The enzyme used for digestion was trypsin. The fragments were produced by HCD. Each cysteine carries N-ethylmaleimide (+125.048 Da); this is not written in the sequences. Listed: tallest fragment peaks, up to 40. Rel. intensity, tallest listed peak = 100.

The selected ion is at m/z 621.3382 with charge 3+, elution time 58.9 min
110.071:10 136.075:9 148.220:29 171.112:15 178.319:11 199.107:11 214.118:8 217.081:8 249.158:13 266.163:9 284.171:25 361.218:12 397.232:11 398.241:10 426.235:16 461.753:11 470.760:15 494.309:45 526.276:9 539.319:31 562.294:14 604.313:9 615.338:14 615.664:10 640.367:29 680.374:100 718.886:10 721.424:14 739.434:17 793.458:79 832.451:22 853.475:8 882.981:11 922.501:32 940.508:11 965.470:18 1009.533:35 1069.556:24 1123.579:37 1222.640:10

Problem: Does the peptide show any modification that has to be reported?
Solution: The answer is no.

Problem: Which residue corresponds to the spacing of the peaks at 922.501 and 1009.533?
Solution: Difference 87.032, in line with serine (S) (residue mass 87.032).

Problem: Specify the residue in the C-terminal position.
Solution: It is lysine (K).

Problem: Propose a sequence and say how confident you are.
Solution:
* PTGGILTVNSELGEPIHK [99%]

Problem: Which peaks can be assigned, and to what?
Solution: y6 (680.374); y7 (793.458); y4 (494.309); y10 (1123.579); y9 (1009.533); y8 (922.501); b6 (539.319); b7 (640.367); y2 (284.171); b11 (1069.556); y16++ (832.451); b8 (739.434); b5 (426.235); a2 (171.112); b8-H2O (721.424); p-H2O+++ (615.338); y10++ (562.294); y8++ (461.753); b2 (199.107); y17++ (882.981); y7++ (397.232); b10 (940.508); y13++ (718.886); a5 (398.241); immonium H (110.071); p-NH3+++ (615.664); y11 (1222.640); y2-H2O (266.163); int. SE (217.081); int. VN (214.118); b9 (853.475)

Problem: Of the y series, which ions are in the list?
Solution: y2, y4, y6, y7, y8, y9, y10, y11, y13, y16 and y17.

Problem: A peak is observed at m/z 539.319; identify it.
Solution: The peak at m/z 539.319 is b6: the first 6 residues (PTGGIL), charge 1+.

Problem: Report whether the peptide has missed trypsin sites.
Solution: Missed cleavages: none.